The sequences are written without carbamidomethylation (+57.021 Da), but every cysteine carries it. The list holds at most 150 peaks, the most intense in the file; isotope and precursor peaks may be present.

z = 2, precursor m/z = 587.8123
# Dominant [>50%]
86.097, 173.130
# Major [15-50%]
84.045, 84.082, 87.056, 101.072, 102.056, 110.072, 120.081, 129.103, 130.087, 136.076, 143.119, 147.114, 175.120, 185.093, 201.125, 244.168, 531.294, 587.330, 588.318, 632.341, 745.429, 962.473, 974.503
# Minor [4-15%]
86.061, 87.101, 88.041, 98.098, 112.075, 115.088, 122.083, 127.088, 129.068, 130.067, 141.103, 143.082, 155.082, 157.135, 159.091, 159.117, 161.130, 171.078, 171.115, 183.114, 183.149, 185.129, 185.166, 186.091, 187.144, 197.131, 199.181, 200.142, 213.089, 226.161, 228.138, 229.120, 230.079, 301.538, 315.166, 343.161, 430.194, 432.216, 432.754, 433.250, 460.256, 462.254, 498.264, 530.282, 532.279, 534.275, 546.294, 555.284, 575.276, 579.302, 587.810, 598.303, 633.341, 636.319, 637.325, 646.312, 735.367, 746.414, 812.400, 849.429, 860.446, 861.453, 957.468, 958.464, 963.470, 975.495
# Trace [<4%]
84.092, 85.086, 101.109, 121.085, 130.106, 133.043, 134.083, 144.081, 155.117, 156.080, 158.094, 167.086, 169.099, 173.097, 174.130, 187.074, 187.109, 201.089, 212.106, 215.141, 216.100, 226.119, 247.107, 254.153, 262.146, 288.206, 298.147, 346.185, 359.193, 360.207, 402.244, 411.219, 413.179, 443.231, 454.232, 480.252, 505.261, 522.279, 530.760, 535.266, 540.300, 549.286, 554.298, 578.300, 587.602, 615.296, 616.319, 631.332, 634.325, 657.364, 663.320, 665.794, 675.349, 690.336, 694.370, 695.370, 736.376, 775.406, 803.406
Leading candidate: SLNDITAK[Formyl]ER
Estimated confidence: 0.90
Other possibilities: n/a
Modified residues: formylation on K8
Elemental formula: C48H83N15O19
Theoretical neutral mass: 1173.5990 Da
Cleavages seen: 7 of 9
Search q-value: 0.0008
Protein match: ATP synthase peripheral stalk subunit OSCP, mitochondrial (ATP5PO, P48047)
Residues: 91-100
Organism: Homo sapiens
Neutral mass: 1173.610 Da
Fragment matches:
imm L/I: 86.097
a2: 173.130
y5: 632.341
y1: 175.120
y8: 974.503
b2: 201.125
imm E-H2O: 84.045
y6: 745.429
y4: 531.294
imm E: 102.056
imm N: 87.056
y7: 860.446
parent 2+: 587.810
y5 13C: 633.341
b4: 430.194
y7 13C: 861.453
y3: 460.256
imm D: 88.041
parent-NH3 2+: 579.302
b2-H2O: 183.114
y8-NH3: 957.468
imm L/I 13C: 87.101
y8-NH3 13C: 958.464
b3: 315.166
y1-NH3: 158.094
b3-NH3: 298.147
y3-NH3: 443.231

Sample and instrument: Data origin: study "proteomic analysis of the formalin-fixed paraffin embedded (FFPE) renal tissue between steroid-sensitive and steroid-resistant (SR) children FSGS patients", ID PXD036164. Derived from Homo sapiens. Experimental condition: material: kidney biopsy, formalin-fixed paraffin-embedded; clinical group: focal segmental glomerulosclerosis (children). Digestion protease: trypsin. Recorded with HCD fragmentation (instrument: Q Exactive HF).